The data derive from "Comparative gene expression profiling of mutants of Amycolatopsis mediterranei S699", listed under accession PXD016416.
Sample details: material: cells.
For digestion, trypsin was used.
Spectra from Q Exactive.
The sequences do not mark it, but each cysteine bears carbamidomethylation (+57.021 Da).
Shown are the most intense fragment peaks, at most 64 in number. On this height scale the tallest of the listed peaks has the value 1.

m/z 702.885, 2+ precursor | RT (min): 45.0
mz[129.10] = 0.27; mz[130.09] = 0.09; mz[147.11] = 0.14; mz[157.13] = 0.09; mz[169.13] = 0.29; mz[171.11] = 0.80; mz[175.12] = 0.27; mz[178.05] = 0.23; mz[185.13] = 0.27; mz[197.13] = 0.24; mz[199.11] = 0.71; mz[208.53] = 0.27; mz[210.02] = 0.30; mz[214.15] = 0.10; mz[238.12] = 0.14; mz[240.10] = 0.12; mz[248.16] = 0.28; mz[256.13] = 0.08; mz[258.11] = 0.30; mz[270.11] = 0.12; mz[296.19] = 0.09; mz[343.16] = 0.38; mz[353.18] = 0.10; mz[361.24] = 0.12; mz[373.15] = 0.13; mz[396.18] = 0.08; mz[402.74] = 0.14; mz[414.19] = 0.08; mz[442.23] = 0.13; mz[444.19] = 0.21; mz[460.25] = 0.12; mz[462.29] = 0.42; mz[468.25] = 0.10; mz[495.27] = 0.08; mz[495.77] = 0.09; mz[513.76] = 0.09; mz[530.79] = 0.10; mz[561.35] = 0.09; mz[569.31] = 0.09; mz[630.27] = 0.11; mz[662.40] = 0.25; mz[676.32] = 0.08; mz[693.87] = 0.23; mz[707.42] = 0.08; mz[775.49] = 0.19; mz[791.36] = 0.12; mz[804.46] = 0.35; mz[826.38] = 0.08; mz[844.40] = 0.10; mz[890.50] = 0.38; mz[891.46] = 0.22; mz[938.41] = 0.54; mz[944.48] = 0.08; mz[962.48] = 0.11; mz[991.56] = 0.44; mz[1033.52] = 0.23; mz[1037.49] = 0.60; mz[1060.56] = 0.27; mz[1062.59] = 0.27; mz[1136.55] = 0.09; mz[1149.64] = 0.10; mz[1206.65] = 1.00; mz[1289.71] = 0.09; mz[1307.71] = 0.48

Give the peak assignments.
y1-H2O (129.10), y1-NH3 (130.09), y1 (147.11), a2 (171.11), b2 (199.11), b3-H2O (238.12), y2 (248.16), b3 (256.13), b4 (343.16), y3 (361.24), b5-H2O (396.18), b5 (414.19), y4 (462.29), y5 (561.35), b7 (630.27), y6 (662.40), p-H2O^2 (693.87), y7 (775.49), b9-H2O (826.38), b9 (844.40), y9 (991.56), y10 (1062.59), y11 (1149.64), y12 (1206.65), y13-H2O (1289.71), y13 (1307.71)

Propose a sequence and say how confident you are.
1) PTGSATDLTVTLTK (prob. 99%)